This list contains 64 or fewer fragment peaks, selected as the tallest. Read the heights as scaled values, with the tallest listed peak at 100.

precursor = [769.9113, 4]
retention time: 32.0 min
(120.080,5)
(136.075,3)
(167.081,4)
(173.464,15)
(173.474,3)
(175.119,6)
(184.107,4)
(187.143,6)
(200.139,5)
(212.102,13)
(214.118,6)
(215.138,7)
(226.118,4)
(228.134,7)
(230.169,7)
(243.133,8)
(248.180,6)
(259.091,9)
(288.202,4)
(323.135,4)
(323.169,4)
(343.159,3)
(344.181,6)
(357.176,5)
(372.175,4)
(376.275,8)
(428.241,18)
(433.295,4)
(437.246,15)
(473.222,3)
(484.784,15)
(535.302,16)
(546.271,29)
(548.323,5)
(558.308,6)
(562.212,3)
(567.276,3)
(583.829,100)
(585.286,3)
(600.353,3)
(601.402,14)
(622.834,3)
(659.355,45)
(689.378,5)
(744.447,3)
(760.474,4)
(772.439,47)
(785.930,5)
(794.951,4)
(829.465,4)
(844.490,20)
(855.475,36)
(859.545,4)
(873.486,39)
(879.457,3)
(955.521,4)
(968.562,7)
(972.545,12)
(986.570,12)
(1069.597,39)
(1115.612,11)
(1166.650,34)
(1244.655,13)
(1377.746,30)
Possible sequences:
1. (+229.16)-SNDLITIEEVNLEPNPPQAGDTLVIR: confident
Monoisotopic mass: 3075.6291 Da
Source protein: Phosphatidylglycerol/phosphatidylinositol transfer protein (CTHT_0030370, G0S3R7)
Location: 42-67
Precursor neutral mass: 3075.616 Da
Order not fixed by the main ion series: S1-D3, V10-E13, P14-N15, A19-D21, T22-V24
Assigned peaks:
(120.080,5) "?"
(136.075,3) "?"
(167.081,4) "?"
(173.464,15) "?"
(173.474,3) "?"
(175.119,6) "y1"
(184.107,4) "internal PN-CO"
(187.143,6) "internal IT-CO"
(200.139,5) "internal NL-CO"
(212.102,13) "internal PN"
(214.118,6) "internal VN"
(215.138,7) "internal IT"
(226.118,4) "internal PQ"
(228.134,7) "internal NL"
(230.169,7) "intact tag"
(243.133,8) "internal IE"
(248.180,6) "?"
(259.091,9) "internal EE"
(288.202,4) "y2"
(323.135,4) "?"
(323.169,4) "internal PPQ"
(343.159,3) "internal NDL"
(344.181,6) "internal TIE"
(357.176,5) "internal NLE"
(372.175,4) "internal IEE"
(376.275,8) "?"
(428.241,18) "?"
(433.295,4) "?"
(437.246,15) "?"
(473.222,3) "internal TIEE"
(484.784,15) "?"
(535.302,16) "y10(2+)"
(546.271,29) "b3"
(548.323,5) "?"
(558.308,6) "?"
(562.212,3) "?"
(567.276,3) "?"
(583.829,100) "y11(2+)"
(585.286,3) "?"
(600.353,3) "?"
(601.402,14) "y5"
(622.834,3) "?"
(659.355,45) "b4"
(689.378,5) "y13(2+)"
(744.447,3) "a5"
(760.474,4) "?"
(772.439,47) "b5"
(785.930,5) "?"
(794.951,4) "?"
(829.465,4) "?"
(844.490,20) "y8"
(855.475,36) "b6-H2O"
(859.545,4) "?"
(873.486,39) "b6"
(879.457,3) "?"
(955.521,4) "y9-NH3"
(968.562,7) "b7-H2O"
(972.545,12) "y9"
(986.570,12) "b7"
(1069.597,39) "y10"
(1115.612,11) "b8"
(1166.650,34) "y11"
(1244.655,13) "b9"
(1377.746,30) "y13"

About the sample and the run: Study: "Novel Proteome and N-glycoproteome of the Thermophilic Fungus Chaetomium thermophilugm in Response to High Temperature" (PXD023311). Material from Thermochaetoides thermophila was analysed. The sample: strain: CGMCC 3.17990; material: mycelium; medium: CCM medium; time: 3 days growth; temperature: 30, 50 and 55 °C mixed in one TMT set; fraction: 10. The digestion used trypsin. Instrument: Q Exactive Plus (fragmentation by HCD).